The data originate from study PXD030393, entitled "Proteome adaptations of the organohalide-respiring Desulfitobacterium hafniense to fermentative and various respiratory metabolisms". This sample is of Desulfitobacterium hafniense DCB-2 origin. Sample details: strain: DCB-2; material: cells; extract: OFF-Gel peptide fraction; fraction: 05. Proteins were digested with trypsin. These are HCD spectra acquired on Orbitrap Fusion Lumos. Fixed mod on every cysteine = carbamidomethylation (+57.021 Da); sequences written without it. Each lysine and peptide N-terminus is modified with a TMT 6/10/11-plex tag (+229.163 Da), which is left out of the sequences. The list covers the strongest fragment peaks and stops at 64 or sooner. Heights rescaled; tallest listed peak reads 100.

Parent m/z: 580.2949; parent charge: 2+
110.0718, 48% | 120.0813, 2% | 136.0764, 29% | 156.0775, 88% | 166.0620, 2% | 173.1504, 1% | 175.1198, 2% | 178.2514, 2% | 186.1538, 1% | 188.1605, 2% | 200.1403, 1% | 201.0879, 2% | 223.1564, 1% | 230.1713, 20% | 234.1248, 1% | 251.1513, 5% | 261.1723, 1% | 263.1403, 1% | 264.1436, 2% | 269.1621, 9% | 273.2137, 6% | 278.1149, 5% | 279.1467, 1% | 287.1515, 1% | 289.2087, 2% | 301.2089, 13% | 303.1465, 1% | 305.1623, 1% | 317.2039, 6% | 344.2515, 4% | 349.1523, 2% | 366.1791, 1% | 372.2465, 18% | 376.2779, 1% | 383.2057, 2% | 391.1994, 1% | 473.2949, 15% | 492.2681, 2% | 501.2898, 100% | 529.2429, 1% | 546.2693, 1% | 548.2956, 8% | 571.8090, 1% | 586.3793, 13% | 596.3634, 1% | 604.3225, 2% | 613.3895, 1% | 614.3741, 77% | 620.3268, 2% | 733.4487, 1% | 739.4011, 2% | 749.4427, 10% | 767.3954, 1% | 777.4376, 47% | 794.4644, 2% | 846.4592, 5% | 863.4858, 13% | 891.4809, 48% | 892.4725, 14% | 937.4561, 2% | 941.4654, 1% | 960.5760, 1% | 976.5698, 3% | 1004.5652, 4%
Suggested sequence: FDQFM[Oxidation]AR
Confidence in the match: strong
Molecular formula: C49[13C]4H79N12[15N]O14S
Calculated mass: 1158.5695 Da
Error: +5.0 ppm
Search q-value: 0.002
Protein match: Methicillin resistance protein (Dhaf_4843, B8FZ86)
Location: 16-22
Neutral mass: 1158.575 Da
Stretches of unproven order: F1-D2, M5-A6
Marked peaks:
110.0718, 48% [none] | 120.0813, 2% [imm(F)] | 136.0764, 29% [none] | 156.0775, 88% [none] | 166.0620, 2% [none] | 173.1504, 1% [none] | 175.1198, 2% [y1] | 178.2514, 2% [none] | 186.1538, 1% [none] | 188.1605, 2% [none] | 200.1403, 1% [none] | 201.0879, 2% [none] | 223.1564, 1% [none] | 230.1713, 20% [tag ion] | 234.1248, 1% [none] | 251.1513, 5% [none] | 261.1723, 1% [none] | 263.1403, 1% [none] | 264.1436, 2% [none] | 269.1621, 9% [none] | 273.2137, 6% [none] | 278.1149, 5% [none] | 279.1467, 1% [none] | 287.1515, 1% [none] | 289.2087, 2% [none] | 301.2089, 13% [none] | 303.1465, 1% [none] | 305.1623, 1% [none] | 317.2039, 6% [none] | 344.2515, 4% [none] | 349.1523, 2% [none] | 366.1791, 1% [none] | 372.2465, 18% [none] | 376.2779, 1% [none] | 383.2057, 2% [none] | 391.1994, 1% [none] | 473.2949, 15% [none] | 492.2681, 2% [b2] | 501.2898, 100% [none] | 529.2429, 1% [none] | 546.2693, 1% [none] | 548.2956, 8% [parent-CH4SO^2+] | 571.8090, 1% [none] | 586.3793, 13% [none] | 596.3634, 1% [none] | 604.3225, 2% [y5-CH4SO] | 613.3895, 1% [none] | 614.3741, 77% [none] | 620.3268, 2% [b3] | 733.4487, 1% [none] | 739.4011, 2% [a4] | 749.4427, 10% [none] | 767.3954, 1% [b4] | 777.4376, 47% [none] | 794.4644, 2% [none] | 846.4592, 5% [none] | 863.4858, 13% [none] | 891.4809, 48% [none] | 892.4725, 14% [none] | 937.4561, 2% [none] | 941.4654, 1% [none] | 960.5760, 1% [none] | 976.5698, 3% [none] | 1004.5652, 4% [none]